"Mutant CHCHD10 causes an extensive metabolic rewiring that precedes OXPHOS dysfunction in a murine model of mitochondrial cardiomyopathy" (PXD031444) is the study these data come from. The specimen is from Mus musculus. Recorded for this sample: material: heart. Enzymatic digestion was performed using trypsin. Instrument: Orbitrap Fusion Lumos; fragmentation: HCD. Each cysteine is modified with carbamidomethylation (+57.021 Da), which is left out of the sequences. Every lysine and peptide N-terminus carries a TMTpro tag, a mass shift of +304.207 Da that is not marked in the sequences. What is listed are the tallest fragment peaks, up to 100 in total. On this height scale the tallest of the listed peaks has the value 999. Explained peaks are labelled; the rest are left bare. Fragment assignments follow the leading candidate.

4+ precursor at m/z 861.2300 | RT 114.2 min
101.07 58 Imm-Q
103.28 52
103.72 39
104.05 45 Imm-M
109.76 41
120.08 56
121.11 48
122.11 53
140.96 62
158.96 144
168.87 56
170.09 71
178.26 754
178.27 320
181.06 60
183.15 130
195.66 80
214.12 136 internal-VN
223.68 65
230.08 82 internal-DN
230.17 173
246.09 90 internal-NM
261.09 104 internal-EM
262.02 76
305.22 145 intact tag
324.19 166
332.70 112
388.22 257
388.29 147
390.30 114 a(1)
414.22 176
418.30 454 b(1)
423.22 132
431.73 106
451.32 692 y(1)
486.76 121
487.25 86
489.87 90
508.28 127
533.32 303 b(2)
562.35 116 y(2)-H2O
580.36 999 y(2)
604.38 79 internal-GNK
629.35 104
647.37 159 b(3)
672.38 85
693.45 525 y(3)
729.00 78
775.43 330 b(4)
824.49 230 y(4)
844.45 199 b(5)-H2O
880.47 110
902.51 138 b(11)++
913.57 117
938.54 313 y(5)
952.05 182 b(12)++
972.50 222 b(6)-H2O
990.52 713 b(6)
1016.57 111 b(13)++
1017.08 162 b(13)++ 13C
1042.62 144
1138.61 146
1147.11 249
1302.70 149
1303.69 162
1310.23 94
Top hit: IDNQSQPLGNKVEMEIVNMLEK
Conf.: 99%
Not ruled out: none
Molecular formula: C131[13C]21H256N32[15N]6O46S2 | Monoisotopic mass: 3440.8829 Da | Precursor mass error: +2.3 ppm | Protein: Tropomodulin-1 (Tmod1, P49813) | Position in protein: 287-308 | Precursor neutral mass: 3440.891 Da | Stretches of unproven order: S5-Q6, P7-K11, M14-V17